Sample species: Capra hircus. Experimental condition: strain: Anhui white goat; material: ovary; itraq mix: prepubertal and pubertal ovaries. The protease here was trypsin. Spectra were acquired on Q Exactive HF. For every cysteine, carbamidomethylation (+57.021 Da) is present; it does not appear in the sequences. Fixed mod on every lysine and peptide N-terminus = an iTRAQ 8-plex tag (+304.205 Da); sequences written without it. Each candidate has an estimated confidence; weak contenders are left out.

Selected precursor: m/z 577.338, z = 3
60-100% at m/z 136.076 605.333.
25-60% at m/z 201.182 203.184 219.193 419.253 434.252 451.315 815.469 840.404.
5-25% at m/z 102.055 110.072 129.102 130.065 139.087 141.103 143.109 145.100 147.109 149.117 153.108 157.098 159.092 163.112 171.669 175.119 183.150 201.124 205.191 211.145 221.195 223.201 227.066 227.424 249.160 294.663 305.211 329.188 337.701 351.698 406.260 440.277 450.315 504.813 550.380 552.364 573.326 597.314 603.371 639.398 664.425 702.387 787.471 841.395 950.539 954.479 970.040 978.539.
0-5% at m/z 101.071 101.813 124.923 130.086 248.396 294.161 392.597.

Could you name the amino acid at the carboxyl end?
Lysine, written K.

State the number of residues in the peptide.
Length: 9 residues.

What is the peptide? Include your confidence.
NWPLYLSTK
Estimated probability: 0.99

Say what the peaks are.
- immonium Y, 136.076
- immonium W, 159.092
- cleaved tag, 305.211
- b1, 419.253
- y1, 451.315
- y2, 552.364
- b2, 605.333
- y3, 639.398
- b3, 702.387
- a4, 787.471
- b4, 815.469
- a5, 950.539
- b5, 978.539

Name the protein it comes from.
Isocitrate dehydrogenase [NADP] (IDH1, A0A452F4R6), residues 204 to 212; it is shared, with other genes numbering 1.

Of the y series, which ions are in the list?
y1, y2 and y3.

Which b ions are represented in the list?
b1, b2, b3, b4 and b5.